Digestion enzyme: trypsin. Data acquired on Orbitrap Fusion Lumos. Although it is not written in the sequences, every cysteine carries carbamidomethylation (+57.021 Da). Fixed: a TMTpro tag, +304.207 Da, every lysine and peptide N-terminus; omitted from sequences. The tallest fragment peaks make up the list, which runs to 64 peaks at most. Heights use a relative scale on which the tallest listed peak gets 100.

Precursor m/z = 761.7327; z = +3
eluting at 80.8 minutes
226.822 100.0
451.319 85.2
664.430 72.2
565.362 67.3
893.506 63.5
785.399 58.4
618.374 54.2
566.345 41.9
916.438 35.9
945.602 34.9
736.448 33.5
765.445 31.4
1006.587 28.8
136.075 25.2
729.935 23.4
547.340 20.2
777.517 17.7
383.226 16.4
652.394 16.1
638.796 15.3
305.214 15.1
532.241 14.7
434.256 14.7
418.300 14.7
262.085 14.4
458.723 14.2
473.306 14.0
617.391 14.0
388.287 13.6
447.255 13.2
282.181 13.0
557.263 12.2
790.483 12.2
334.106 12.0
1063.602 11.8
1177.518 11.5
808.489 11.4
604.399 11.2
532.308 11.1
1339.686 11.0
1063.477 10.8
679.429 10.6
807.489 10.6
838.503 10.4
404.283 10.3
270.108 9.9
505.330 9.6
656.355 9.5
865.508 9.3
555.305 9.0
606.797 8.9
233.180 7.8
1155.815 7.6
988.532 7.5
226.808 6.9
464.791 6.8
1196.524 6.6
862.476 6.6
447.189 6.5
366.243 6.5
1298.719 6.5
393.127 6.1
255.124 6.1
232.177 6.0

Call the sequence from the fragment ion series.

In neutral form, the 3+ precursor at m/z 761.7327 has a mass of 2282.176 Da.

The y ladder begins at 19.018 (water plus a proton) and is read from the C-terminus:
y1 451.319: +432.301 = K(+304.21)
y2 566.345: +115.026 = D
y3 679.429: +113.084 = L/I
y4 736.448: +57.019 = G
y5 807.489: +71.041 = A
From the last y ion to the whole peptide (MH+): 1475.69 = a gap of unknown composition

In the b series, reading runs from the N-terminus and begins at a proton (1.007):
b2 555.305: +554.298 = maybe S + Y, after taking off the terminal +304.21; order not shown
b3 656.355: +101.050 = T
b4 785.399: +129.044 = E
b5 916.438: +131.039 = M
b6 1063.477: +147.039 = M(+15.99)
b7 1177.518: +114.041 = N

b 1177.518 plus y 807.489 differs from the neutral mass plus two protons by 299.18 = a gap of unknown composition

Result: [554.298]TEMM[+15.9949]N[299.18]AGLDK, incomplete where a mass is shown. Each L may be isoleucine.

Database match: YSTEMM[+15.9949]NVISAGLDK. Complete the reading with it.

554.298 Da is [+304.2071]-YS, whose residues add up to 554.303.
299.18 Da is VIS, whose residues add up to 299.185.
Its calculated mass is 2282.178 Da, and the precursor gives 2282.176.

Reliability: 99%
Identified fragments: 136.075 = immonium Y, 305.214 = whole tag, 393.127 = internal MM[+15.9949]N, 451.319 = y1, 555.305 = b2, 566.345 = y2, 656.355 = b3, 679.429 = y3, 736.448 = y4, 785.399 = b4, 807.489 = y5, 916.438 = b5, 1063.477 = b6, 1177.518 = b7
Probable second peptide in the scan: ELAFQIGM[+15.9949]EPAIVNK, charge 3, m/z 762.10; its peaks: 547.340 = b2, 565.362 = y2, 618.374 = b3, 664.430 = y3, 765.445 = b4, 777.517 = y4, 893.506 = b5, 945.602 = y6, 1006.587 = b6, 1063.602 = b7, 1339.686 = b9